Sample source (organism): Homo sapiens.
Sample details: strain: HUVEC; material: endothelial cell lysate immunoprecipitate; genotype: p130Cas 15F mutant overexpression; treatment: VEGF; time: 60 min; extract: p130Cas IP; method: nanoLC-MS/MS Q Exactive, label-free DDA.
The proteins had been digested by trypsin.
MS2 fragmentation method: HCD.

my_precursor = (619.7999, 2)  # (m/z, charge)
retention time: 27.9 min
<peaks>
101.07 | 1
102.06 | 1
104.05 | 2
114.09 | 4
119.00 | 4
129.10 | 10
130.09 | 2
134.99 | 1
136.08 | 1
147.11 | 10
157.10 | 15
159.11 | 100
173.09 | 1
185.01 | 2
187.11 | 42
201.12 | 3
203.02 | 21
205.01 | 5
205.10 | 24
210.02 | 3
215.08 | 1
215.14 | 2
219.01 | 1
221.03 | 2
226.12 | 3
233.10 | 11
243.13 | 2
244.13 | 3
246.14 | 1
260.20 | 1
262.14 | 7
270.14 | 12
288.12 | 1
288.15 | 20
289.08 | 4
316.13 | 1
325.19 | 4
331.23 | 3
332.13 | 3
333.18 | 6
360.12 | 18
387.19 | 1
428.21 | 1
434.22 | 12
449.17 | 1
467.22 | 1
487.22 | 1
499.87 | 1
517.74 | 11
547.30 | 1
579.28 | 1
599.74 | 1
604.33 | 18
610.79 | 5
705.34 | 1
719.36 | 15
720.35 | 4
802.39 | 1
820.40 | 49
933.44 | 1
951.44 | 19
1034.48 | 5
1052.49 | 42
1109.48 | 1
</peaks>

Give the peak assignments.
{"y1 +K": 147.11, "y2 +D": 262.14, "y3 +A": 333.18, "y4 +T": 434.22, "y5 +L": 547.30, "y6 +G": 604.33, "y7 +D": 719.36, "y8 +T": 820.40, "y9 +M": 951.44, "y10 +T": 1052.49, "b2 +SV": 187.11, "b3 +T": 288.15, "y1-18": 129.10, "y1-17": 130.09, "y2-18": 244.13, "y8-18": 802.39, "y9-18": 933.44, "y9-18(2+)": 467.22, "y10-18": 1034.48, "y10-18(2+)": 517.74, "b3-18": 270.14, "a2": 159.11, "parent-18(2+)": 610.79, "int. TA": 173.09, "int. VT": 201.12, "int. TM-28": 205.10, "int. TM-18": 215.08, "int. LT": 215.14, "int. TM": 233.10, "int. TDGL": 387.19, "int. TMTD": 449.17, "Imm-M": 104.05}

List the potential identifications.
SVTMTDGLTADK
ID confidence: high

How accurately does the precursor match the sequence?
From the calculated m/z, 619.8003, an error of -0.6 ppm follows.